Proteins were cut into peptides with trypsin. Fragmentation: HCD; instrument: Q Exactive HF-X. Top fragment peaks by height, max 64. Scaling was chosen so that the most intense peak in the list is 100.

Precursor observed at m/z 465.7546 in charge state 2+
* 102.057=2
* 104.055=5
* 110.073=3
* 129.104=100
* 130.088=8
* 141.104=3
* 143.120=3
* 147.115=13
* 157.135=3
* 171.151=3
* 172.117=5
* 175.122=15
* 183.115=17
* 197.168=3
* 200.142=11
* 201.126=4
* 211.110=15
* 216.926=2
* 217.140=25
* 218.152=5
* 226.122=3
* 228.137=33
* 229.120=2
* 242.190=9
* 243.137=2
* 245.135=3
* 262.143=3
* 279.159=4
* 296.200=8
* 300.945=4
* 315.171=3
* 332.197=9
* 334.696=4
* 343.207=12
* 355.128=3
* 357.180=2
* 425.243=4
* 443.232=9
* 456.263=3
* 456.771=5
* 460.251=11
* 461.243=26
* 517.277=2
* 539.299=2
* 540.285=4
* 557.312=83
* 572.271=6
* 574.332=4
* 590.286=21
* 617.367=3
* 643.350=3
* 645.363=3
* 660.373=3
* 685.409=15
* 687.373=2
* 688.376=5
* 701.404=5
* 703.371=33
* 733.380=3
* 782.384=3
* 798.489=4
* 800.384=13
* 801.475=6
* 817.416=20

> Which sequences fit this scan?
LNLEENAK 99%

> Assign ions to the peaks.
102.057 is Imm-E, 129.104 is y1-H2O, 130.088 is y1-NH3, 147.115 is y1, 200.142 is a2, 201.126 is y2-NH3, 211.110 is b2-NH3, 218.152 is y2, 228.137 is b2, 315.171 is y3-NH3, 332.197 is y3, 357.180 is int NLE, 443.232 is y4-H2O, 461.243 is y4, 572.271 is y5-H2O, 590.286 is y5, 703.371 is y6, 800.384 is y7-NH3, 817.416 is y7

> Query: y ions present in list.
y1, y2, y3, y4, y5, y6 and y7.

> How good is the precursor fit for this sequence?
The mass error is +13.8 ppm, as the calculated m/z is 465.7482.

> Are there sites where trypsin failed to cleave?
No missed cleavages.

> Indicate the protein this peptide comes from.
COG1399 protein in cluster with ribosomal protein L32p, Firmicutes subfamily (C122C_0995, A0A9Q3SZ88, Leuconostoc gasicomitatum), residues 22 to 29.